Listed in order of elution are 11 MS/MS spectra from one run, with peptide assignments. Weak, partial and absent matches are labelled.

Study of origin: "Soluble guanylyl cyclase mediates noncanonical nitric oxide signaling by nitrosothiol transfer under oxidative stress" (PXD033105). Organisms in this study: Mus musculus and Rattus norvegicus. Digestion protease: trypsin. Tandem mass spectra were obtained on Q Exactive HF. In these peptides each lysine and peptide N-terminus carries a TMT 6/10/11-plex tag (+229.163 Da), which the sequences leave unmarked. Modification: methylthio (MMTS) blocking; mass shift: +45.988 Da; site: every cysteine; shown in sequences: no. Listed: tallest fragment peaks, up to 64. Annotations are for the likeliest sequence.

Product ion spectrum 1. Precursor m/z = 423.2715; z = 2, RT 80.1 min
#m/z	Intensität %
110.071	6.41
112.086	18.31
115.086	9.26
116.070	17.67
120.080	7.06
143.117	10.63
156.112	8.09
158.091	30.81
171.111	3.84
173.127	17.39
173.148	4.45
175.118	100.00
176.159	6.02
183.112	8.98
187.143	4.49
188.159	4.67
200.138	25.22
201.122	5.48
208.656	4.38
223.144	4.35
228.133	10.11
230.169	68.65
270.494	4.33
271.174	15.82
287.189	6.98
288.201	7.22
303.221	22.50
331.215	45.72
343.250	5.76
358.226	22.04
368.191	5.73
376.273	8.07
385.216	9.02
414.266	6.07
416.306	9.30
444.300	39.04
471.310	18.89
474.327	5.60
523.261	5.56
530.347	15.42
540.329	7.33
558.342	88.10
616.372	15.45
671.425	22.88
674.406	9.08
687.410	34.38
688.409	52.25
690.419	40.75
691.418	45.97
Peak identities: no ion series assigned
Top hit: no reliable match

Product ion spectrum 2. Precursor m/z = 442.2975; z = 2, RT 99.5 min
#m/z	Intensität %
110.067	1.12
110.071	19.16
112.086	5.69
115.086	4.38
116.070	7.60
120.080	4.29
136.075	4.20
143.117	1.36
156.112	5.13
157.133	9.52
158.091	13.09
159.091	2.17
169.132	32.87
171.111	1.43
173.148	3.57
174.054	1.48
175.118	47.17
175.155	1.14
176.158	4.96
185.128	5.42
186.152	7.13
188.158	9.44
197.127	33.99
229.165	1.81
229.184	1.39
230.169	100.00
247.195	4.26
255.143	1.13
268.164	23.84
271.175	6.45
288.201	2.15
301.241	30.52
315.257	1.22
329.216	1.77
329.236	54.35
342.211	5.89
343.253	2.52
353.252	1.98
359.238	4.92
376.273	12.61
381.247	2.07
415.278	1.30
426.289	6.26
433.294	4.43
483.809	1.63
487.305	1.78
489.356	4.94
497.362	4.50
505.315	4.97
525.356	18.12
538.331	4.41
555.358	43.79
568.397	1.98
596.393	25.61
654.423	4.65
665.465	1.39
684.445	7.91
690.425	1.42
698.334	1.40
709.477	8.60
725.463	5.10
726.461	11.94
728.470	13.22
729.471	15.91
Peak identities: no ion series assigned
Top hit: not identified

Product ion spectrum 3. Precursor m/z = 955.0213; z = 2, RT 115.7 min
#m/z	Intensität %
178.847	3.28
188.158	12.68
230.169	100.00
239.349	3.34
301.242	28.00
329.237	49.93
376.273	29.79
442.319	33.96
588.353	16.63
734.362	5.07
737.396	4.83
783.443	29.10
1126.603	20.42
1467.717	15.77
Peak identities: 376.273 y1 +K | 588.353 y3 +PD | 1126.603 y9 | 1467.717 y12 +PED | 734.362 y12++ | 329.237 b1 +V | 442.319 b2 +I | 783.443 b5 +PED | 301.242 a1 | 230.169 tag ion
Top hit: VIPEDGPAAQNPDK, probability 0.90
Share of listed intensity explained: 93% | Bonds covered: 5 of 13 | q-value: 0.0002 | Order taken from the database: P3-D5, G6-N11, P12-D13

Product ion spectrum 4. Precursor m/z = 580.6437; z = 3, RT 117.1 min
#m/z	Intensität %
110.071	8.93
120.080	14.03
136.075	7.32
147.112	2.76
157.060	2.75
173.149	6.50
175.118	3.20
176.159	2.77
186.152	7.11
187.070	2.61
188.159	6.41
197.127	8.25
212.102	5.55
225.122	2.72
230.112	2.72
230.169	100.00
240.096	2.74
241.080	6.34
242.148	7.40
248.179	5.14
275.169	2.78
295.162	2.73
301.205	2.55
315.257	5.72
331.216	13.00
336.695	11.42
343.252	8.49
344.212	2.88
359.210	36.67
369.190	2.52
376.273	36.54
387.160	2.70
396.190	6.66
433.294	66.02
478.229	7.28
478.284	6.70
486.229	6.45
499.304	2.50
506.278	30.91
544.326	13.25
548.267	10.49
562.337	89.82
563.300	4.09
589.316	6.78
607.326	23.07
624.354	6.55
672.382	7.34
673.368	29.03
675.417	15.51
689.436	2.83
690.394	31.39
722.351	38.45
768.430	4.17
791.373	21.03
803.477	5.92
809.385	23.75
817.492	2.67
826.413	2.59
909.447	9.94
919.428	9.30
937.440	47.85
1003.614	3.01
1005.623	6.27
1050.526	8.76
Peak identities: 376.273 y1 +K | 433.294 y2 +G | 562.337 y3 +E | 690.394 y4 +Q | 803.477 y5 +L | 359.210 b1 +E | 506.278 b2 +F | 607.326 b3 +T | 722.351 b4 +D | 809.385 b5 +S | 937.440 b6 +Q | 1050.526 b7 +L | 544.326 y3-H2O | 672.382 y4-H2O | 673.368 y4-NH3 | 336.695 y4-H2O++ | 589.316 b3-H2O | 791.373 b5-H2O | 919.428 b6-H2O | 331.216 a1 | 478.284 a2 | 909.447 a6 | 187.070 internal EG | 242.148 internal QL | 120.080 imm(F) | 230.169 tag ion
Top hit: EFTDSQLQEGK, probability 0.99
Share of listed intensity explained: 78% | Bonds covered: 10 of 10 | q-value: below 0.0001 | Order taken from the database: none

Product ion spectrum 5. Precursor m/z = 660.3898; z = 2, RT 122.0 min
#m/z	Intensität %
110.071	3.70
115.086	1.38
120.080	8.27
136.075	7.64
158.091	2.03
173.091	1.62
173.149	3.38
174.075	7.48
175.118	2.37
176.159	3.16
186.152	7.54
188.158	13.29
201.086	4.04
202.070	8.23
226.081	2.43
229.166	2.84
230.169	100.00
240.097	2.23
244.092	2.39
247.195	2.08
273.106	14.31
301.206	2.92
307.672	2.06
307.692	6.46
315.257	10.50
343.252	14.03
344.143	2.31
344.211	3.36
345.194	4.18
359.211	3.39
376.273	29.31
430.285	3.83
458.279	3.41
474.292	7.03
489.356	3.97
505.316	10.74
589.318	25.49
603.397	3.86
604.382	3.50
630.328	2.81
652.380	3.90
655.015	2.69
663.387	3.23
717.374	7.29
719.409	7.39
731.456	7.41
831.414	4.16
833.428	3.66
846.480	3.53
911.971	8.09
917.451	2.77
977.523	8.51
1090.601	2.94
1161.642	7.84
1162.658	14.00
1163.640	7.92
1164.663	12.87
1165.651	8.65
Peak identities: 376.273 y1 +K | 489.356 y2 +L | 603.397 y3 +N | 731.456 y4 +Q | 846.480 y5 +D | 977.523 y6 +M | 343.252 b1 +L | 474.292 b2 +M | 589.318 b3 +D | 717.374 b4 +Q | 831.414 b5 +N | 315.257 a1 | 230.169 tag ion
Top hit: LMDQNLK, probability 0.99
Share of listed intensity explained: 49% | Bonds covered: 6 of 6 | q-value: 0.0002 | Order taken from the database: none

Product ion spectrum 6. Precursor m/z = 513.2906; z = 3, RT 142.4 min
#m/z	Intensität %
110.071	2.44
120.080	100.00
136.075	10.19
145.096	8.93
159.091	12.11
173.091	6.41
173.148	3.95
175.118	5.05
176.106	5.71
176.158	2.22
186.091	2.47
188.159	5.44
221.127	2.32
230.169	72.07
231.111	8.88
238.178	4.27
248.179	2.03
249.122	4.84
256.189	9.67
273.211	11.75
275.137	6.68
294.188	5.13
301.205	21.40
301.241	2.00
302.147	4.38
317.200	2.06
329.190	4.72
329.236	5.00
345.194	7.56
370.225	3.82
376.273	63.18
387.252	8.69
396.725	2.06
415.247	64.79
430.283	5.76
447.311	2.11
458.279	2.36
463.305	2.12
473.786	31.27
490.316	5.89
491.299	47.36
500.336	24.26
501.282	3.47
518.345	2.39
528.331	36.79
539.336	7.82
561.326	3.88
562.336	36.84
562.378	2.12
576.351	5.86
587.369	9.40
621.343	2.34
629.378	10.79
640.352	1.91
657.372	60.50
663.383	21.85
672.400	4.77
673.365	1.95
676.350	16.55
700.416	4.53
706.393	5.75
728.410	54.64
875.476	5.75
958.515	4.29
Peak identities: 376.273 y1 +K | 491.299 y2 +D | 562.336 y3 +A | 663.383 y4 +T | 301.205 b1 +A | 415.247 b2 +N | 528.331 b3 +L | 657.372 b4 +E | 728.410 b5 +A | 875.476 b6 +F | 396.725 y5-H2O++ | 640.352 b4-NH3 | 958.515 b7-H2O | 273.211 a1 | 387.252 a2 | 500.336 a3 | 629.378 a4 | 700.416 a5 | 145.096 internal TA-CO | 173.091 internal TA | 221.127 internal FT-CO | 231.111 internal FT-H2O | 249.122 internal FT | 120.080 imm(F) | 230.169 tag ion
Top hit: ANLEAFTADK, probability 0.99
Share of listed intensity explained: 75% | Bonds covered: 9 of 9 | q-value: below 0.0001 | Order taken from the database: none

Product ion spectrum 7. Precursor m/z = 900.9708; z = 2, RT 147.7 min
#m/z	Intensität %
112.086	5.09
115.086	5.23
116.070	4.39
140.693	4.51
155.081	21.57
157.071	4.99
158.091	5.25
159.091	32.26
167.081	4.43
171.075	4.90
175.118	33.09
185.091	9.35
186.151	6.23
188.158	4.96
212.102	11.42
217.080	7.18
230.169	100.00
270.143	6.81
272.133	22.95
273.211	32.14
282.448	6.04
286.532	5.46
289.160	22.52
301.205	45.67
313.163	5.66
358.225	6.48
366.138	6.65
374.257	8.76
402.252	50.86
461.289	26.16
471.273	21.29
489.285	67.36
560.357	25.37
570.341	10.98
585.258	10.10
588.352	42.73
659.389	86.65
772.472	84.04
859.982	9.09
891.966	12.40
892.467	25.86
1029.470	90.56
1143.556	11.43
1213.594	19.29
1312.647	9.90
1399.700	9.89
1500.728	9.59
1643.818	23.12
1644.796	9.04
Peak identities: 175.118 y1 +R | 289.160 y2 +N | 1029.470 y9 | 1213.594 y11 +AL | 1312.647 y12 +V | 1399.700 y13 +S | 1500.728 y14 +T | 301.205 b1 +A | 402.252 b2 +T | 489.285 b3 +S | 588.352 b4 +V | 659.389 b5 +A | 772.472 b6 +L | 158.091 y1-NH3 | 272.133 y2-NH3 | 585.258 y5-NH3 | 471.273 b3-H2O | 570.341 b4-H2O | 273.211 a1 | 374.257 a2 | 461.289 a3 | 560.357 a4 | 891.966 parent-H2O++ | 155.081 internal PG | 167.081 internal SP-H2O | 185.091 internal SP | 217.080 internal SE | 112.086 imm(R-NH3) | 159.091 imm(W) | 230.169 tag ion | 892.467 parent-H2O++ 13C
Top hit: ATSVALPGWSPSENR, probability 0.99
Share of listed intensity explained: 87% | Bonds covered: 8 of 14 | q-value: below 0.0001 | Order taken from the database: P7-E13

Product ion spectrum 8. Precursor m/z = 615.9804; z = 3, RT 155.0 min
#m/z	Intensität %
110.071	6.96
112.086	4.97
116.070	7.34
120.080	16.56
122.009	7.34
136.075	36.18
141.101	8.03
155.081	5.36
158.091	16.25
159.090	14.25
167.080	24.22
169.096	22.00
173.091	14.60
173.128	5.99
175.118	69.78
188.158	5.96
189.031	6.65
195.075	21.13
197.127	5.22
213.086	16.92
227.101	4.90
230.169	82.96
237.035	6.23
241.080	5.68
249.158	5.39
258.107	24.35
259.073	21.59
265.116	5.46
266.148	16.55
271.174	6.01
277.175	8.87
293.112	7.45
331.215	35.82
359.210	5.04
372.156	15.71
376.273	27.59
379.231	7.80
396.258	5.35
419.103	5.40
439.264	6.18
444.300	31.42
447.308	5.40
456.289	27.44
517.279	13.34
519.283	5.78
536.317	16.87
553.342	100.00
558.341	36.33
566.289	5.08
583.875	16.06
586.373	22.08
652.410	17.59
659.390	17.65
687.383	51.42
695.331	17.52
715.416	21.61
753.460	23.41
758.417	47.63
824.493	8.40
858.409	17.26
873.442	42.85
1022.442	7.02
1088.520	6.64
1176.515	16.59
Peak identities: 175.118 y1 +R | 456.289 y4 +PAI | 553.342 y5 +P | 277.175 y5++ | 652.410 y6 +V | 753.460 y7 +T | 824.493 y8 +A | 1088.520 y10 +DC | 331.215 b1 +T | 444.300 b2 +L | 558.341 b3 +N | 687.383 b4 +E | 758.417 b5 +A | 873.442 b6 +D | 1022.442 b7 +C | 158.091 y1-NH3 | 271.174 y2-NH3 | 439.264 y4-NH3 | 536.317 y5-NH3 | 1176.515 b9-H2O | 659.390 a4 | 141.101 internal PA-CO | 155.081 internal AT-H2O | 169.096 internal PA | 173.091 internal AT | 197.127 internal VP | 266.148 internal PPA | 379.231 internal PPAI | 112.086 imm(R-NH3) | 230.169 tag ion
Top hit: TLNEADCATVPPAIR, probability 0.99
Share of listed intensity explained: 64% | Bonds covered: 12 of 14 | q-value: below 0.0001 | Order taken from the database: P12-I14

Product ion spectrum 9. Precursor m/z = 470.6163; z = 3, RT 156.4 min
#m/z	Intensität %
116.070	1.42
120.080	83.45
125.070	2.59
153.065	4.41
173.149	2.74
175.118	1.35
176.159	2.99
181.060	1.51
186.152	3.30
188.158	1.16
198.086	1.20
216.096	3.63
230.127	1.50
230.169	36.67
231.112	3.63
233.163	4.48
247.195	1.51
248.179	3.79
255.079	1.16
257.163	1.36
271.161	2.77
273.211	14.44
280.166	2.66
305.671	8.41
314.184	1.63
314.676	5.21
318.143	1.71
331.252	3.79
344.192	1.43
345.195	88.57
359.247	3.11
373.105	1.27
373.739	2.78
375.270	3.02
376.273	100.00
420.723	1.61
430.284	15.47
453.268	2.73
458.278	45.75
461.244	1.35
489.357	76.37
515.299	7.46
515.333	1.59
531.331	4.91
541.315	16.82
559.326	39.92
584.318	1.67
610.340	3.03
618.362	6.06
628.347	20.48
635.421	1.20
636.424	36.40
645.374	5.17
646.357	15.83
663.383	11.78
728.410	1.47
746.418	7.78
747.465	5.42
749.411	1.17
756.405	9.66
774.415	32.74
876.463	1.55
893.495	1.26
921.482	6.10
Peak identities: 376.273 y1 +K | 489.357 y2 +L | 636.424 y3 +F | 345.195 b1 +D | 458.278 b2 +L | 559.326 b3 +T | 646.357 b4 +S | 774.415 b5 +Q | 921.482 b6 +F | 359.247 y1-NH3 | 541.315 b3-H2O | 628.347 b4-H2O | 756.405 b5-H2O | 430.284 a2 | 531.331 a3 | 618.362 a4 | 746.418 a5 | 198.086 internal SQ-H2O | 216.096 internal SQ | 120.080 imm(F) | 230.169 tag ion
Top hit: DLTSQFLK, probability 0.99
Share of listed intensity explained: 83% | Bonds covered: 7 of 7 | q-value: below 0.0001 | Order taken from the database: none

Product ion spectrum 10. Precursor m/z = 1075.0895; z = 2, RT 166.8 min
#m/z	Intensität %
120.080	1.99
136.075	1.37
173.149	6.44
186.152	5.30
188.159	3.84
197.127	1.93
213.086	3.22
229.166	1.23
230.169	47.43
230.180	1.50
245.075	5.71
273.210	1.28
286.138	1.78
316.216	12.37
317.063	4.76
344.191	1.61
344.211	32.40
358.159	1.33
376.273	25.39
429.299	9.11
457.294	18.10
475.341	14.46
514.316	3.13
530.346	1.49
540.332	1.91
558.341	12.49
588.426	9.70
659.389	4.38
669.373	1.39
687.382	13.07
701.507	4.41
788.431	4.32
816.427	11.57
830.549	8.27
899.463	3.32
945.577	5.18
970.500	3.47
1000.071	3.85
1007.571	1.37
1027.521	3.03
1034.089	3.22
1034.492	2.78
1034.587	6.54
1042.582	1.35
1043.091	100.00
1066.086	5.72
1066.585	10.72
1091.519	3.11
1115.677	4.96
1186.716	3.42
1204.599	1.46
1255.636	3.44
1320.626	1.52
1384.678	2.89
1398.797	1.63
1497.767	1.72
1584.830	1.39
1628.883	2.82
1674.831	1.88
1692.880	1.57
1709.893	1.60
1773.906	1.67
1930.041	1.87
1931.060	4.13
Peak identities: 376.273 y1 +K | 475.341 y2 +V | 588.426 y3 +I | 701.507 y4 +I | 830.549 y5 +E | 945.577 y6 +D | 1115.677 y8 +GL | 1186.716 y9 +A | 1692.880 y13 | 344.211 b1 +N | 457.294 b2 +L | 558.341 b3 +T | 687.382 b4 +E | 816.427 b5 +E | 1034.492 b7 +M(ox)A | 1091.519 b8 +G | 1204.599 b9 +L | 1674.831 b13 | 1773.906 b14 +V | 1398.797 y11-CH4SO | 1628.883 y13-CH4SO | 540.332 b3-H2O | 669.373 b4-H2O | 899.463 b6-CH4SO | 970.500 b7-CH4SO | 1027.521 b8-CH4SO | 1255.636 b10-CH4SO | 1384.678 b11-CH4SO | 1709.893 b14-CH4SO | 316.216 a1 | 429.299 a2 | 530.346 a3 | 659.389 a4 | 788.431 a5 | 1043.091 parent-CH4SO++ | 1066.086 parent-H2O++ | 245.075 internal DE | 286.138 internal GLD | 358.159 internal LDE | 230.169 tag ion | 1066.585 parent-H2O++ 13C
Top hit: NLTEEM(ox)AGLDEIIVK, probability 0.99
Share of listed intensity explained: 86% | Bonds covered: 14 of 14 | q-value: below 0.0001 | Order taken from the database: none

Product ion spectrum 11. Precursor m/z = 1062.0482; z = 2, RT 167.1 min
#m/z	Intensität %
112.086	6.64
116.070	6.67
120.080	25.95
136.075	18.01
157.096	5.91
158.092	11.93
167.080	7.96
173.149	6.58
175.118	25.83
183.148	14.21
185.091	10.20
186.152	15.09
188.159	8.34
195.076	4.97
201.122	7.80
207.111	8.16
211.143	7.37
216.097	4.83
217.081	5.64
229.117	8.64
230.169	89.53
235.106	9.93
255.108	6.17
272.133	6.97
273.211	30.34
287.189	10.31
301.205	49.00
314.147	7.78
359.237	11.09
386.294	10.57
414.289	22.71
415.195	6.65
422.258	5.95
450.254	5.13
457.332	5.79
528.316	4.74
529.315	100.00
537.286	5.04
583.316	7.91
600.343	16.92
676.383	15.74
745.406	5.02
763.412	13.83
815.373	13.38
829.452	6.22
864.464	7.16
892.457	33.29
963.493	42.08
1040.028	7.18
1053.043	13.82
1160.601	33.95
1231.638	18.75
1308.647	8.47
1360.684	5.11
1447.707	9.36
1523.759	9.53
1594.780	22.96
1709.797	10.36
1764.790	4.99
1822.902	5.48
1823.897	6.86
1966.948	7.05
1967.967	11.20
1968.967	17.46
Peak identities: 175.118 y1 +R | 600.343 y5 | 829.452 y7 +TQ | 1160.601 y10 +PSF | 1231.638 y11 +A | 1360.684 y12 +E | 1447.707 y13 +S | 1594.780 y14 +F | 1709.797 y15 +D | 1822.902 y16 +L | 301.205 b1 +A | 414.289 b2 +L | 529.315 b3 +D | 676.383 b4 +F | 763.412 b5 +S | 892.457 b6 +E | 963.493 b7 +A | 1523.759 b12 | 158.092 y1-NH3 | 272.133 y2-NH3 | 583.316 y5-NH3 | 745.406 b5-H2O | 273.211 a1 | 386.294 a2 | 864.464 a6 | 1053.043 parent-H2O++ | 157.096 internal PS-CO | 167.080 internal PS-H2O | 183.148 internal PL-CO | 185.091 internal PS | 201.122 internal LD-CO | 207.111 internal FS-CO | 211.143 internal PL | 216.097 internal TN | 217.081 internal SE | 229.117 internal LD | 235.106 internal FS | 112.086 imm(R-NH3) | 120.080 imm(F) | 230.169 tag ion | 1823.897 y16 13C
Top hit: ALDFSEAPSFTQPLTNR, probability 0.99
Share of listed intensity explained: 79% | Bonds covered: 10 of 16 | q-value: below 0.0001 | Order taken from the database: P8-F10, T11-Q12, P13-N16